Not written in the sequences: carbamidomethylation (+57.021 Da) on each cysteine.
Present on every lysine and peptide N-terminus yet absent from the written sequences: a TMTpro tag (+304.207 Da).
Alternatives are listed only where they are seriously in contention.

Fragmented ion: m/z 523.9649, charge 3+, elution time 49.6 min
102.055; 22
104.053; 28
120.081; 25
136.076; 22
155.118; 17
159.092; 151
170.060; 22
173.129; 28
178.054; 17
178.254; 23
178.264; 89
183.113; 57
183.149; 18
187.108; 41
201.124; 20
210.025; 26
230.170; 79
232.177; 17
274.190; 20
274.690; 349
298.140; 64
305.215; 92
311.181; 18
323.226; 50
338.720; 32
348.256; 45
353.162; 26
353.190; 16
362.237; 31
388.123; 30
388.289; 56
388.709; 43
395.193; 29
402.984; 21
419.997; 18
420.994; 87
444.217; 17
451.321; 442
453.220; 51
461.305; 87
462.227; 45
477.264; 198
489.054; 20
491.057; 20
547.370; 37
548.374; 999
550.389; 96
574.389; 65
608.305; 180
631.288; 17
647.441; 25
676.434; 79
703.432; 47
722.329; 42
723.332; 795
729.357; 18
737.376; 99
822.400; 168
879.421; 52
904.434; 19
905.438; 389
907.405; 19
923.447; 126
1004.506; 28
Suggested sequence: GDMDVTVPK, secure, 99%
Modifications: only the fixed ones
Formula: C56[13C]14H118N12[15N]4O21S
Monoisotopic mass: 1568.8729 Da
Error: -0.0 ppm
Cleavages seen: 8 of 8
Protein match: AHNAK nucleoprotein (Ahnak, E9Q616)
Organism: Mus musculus
Stretches of unproven order: none
Ion assignments:
102.055; 22 n/a
104.053; 28 immonium M
120.081; 25 n/a
136.076; 22 n/a
155.118; 17 n/a
159.092; 151 n/a
170.060; 22 n/a
173.129; 28 int. VT-28
178.054; 17 n/a
178.254; 23 n/a
178.264; 89 n/a
183.113; 57 int. VT-18
183.149; 18 n/a
187.108; 41 n/a
201.124; 20 int. VT
210.025; 26 n/a
230.170; 79 n/a
232.177; 17 n/a
274.190; 20 n/a
274.690; 349 y2^2+
298.140; 64 n/a
305.215; 92 intact tag
311.181; 18 n/a
323.226; 50 n/a
338.720; 32 n/a
348.256; 45 n/a
353.162; 26 n/a
353.190; 16 n/a
362.237; 31 b1
388.123; 30 n/a
388.289; 56 n/a
388.709; 43 n/a
395.193; 29 n/a
402.984; 21 n/a
419.997; 18 n/a
420.994; 87 n/a
444.217; 17 n/a
451.321; 442 y1
453.220; 51 n/a
461.305; 87 n/a
462.227; 45 n/a
477.264; 198 b2
489.054; 20 n/a
491.057; 20 n/a
547.370; 37 n/a
548.374; 999 y2
550.389; 96 n/a
574.389; 65 n/a
608.305; 180 b3
631.288; 17 n/a
647.441; 25 y3
676.434; 79 n/a
703.432; 47 n/a
722.329; 42 n/a
723.332; 795 b4
729.357; 18 n/a
737.376; 99 n/a
822.400; 168 b5
879.421; 52 n/a
904.434; 19 n/a
905.438; 389 b6-18
907.405; 19 n/a
923.447; 126 b6
1004.506; 28 b7-18

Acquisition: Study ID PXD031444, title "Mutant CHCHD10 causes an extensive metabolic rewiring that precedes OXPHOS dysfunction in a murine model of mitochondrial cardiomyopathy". Material from Mus musculus was analysed. Conditions of this sample: material: heart. The proteins had been digested by trypsin. These are HCD spectra acquired on Orbitrap Fusion Lumos.